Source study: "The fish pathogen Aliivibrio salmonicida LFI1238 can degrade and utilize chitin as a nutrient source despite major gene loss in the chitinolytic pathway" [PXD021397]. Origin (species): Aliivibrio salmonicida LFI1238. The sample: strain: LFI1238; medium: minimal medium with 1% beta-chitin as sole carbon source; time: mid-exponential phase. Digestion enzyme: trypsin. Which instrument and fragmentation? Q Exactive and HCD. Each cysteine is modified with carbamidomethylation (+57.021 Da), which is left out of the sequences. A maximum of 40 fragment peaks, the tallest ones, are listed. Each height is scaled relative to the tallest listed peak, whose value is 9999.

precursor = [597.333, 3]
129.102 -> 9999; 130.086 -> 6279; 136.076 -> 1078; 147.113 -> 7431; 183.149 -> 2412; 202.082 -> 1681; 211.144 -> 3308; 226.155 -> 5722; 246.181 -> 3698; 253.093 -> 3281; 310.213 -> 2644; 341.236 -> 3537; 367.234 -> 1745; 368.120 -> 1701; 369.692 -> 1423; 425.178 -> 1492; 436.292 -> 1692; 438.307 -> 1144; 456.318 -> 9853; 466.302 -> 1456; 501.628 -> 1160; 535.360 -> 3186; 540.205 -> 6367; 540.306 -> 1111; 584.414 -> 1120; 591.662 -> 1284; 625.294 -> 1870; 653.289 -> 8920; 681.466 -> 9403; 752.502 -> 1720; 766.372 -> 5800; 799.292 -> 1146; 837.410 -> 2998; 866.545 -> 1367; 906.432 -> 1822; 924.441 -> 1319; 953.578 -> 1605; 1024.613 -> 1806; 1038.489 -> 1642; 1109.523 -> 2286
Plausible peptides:
1. ATDHDIIASNAPKPIVK (99%)
Calculated mass: 1788.9734 Da
Explained intensity: 94%
Cleavages seen: 13 of 16
Protein match: Lipoprotein (VSAL_II0868, B6ESD5)
Precursor neutral mass: 1788.977 Da
Stretches of unproven order: A1-D3, P14-I15
Peaks accounted for: y(1)-H2O (129.102), y(4) (456.318), y(6) (681.466), b(6) (653.289), y(1) (147.113), b(5) (540.205), y(1)-NH3 (130.086), b(7) (766.372), int(PK) (226.155), y(2) (246.181), y(6)^2 (341.236), int(PI) (211.144), int(DH) (253.093), int(PKPIV) (535.360), b(8) (837.410), int(PIV) (310.213), int(PI-CO) (183.149), b(11) (1109.523), a(6) (625.294), b(9)-H2O (906.432), y(10) (1024.613), y(7) (752.502), int(DHD) (368.120), int(PKPI) (436.292), int(SN) (202.082), b(10) (1038.489), y(9) (953.578), b(4) (425.178), y(8) (866.545), b(9) (924.441), precursor-NH3^3 (591.662), y(14)^3 (501.628), y(4)-H2O (438.307), y(5) (584.414)